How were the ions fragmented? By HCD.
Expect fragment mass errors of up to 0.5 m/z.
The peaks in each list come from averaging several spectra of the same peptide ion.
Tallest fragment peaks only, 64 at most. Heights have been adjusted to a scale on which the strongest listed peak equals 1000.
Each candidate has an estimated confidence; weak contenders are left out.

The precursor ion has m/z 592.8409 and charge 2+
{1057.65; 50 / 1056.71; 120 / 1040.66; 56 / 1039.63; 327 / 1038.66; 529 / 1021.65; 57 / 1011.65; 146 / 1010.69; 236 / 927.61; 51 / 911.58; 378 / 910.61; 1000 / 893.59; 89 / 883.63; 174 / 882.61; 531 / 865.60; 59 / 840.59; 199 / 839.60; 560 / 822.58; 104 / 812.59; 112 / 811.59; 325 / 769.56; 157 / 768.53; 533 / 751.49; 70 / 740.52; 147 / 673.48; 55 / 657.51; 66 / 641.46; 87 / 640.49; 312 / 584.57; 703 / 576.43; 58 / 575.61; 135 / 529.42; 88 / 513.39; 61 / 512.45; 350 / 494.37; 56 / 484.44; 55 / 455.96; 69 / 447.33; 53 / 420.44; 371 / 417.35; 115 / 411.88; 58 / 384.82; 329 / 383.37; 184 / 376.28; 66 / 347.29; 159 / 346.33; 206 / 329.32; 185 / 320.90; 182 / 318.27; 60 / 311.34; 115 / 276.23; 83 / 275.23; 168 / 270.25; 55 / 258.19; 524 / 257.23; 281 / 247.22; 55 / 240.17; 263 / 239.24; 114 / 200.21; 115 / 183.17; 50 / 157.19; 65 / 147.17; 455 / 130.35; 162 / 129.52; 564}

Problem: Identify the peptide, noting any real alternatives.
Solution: {"RLLEQQAAQK": "99%"}

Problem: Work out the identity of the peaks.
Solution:
147.17: y1
257.23: y2-18
258.19: y2-17
270.25: b2
275.23: y2
320.90: b5(2+)
329.32: y3-17
346.33: y3
383.37: b3
384.82: b6(2+)
417.35: y4
420.44: b7(2+)
455.96: b8(2+)
484.44: a4
494.37: b4-18
512.45: b4
513.39: b4+i
640.49: b5
641.46: b5+i
673.48: y6
740.52: a6
751.49: b6-17
768.53: b6
769.56: b6+i
822.58: b7-17
839.60: b7
840.59: b7+i
893.59: b8-17
910.61: b8
911.58: b8+i
1010.69: y9-18 or a9
1021.65: b9-17
1038.66: b9
1039.63: b9+i

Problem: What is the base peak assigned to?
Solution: Peak m/z 910.61 -> b8: the first 8 residues (RLLEQQAA), charge 1+.